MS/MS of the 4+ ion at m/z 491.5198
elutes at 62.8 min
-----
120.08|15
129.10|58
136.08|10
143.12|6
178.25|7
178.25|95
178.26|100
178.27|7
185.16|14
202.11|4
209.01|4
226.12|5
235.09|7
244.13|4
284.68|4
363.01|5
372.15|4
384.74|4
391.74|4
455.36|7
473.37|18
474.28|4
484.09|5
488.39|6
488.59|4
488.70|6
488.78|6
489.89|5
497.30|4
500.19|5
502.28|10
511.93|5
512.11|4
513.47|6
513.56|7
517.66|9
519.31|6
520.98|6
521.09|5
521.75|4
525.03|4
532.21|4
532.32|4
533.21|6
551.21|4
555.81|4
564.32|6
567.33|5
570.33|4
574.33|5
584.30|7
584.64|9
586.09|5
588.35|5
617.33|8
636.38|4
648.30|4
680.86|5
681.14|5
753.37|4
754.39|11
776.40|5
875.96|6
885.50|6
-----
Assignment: LVDKFLEDVKKLYHSE
Confidence in the match: confident, 99%
Chemical formula: C91H143N21O27 | Intensity explained: 19% | Cleavages seen: 9 of 15 | Protein match: Alpha-1-antitrypsin (SERPINA1, P01009) | Position in protein: 150-165 | Order not shown by the fragments: D3-K4, L6-D8, V9-K10, L12-Y13, S15-E16
Identified fragments: 235.09 [y2] | 372.15 [y3] | 648.30 [y5] | 776.40 [y6] | 502.28 [y8++] | 680.86 [y11++] | 754.39 [y12++] | 875.96 [y14++] | 584.30 [y14+++] | 617.33 [y15+++] | 185.16 [a2] | 120.08 [imm. F] | 136.08 [imm. Y] | 584.64 [y14+++ M+1]

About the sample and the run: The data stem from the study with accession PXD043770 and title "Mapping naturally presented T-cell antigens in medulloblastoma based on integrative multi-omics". The sample under study is from Homo sapiens. Recorded for this sample: material: brain tumor tissue; clinical group: medulloblastoma; extract: HLA class II immunoprecipitation (Tü39 and L243). Protease digestion: not performed. Precursors were fragmented using HCD; instrument: Orbitrap Fusion Lumos.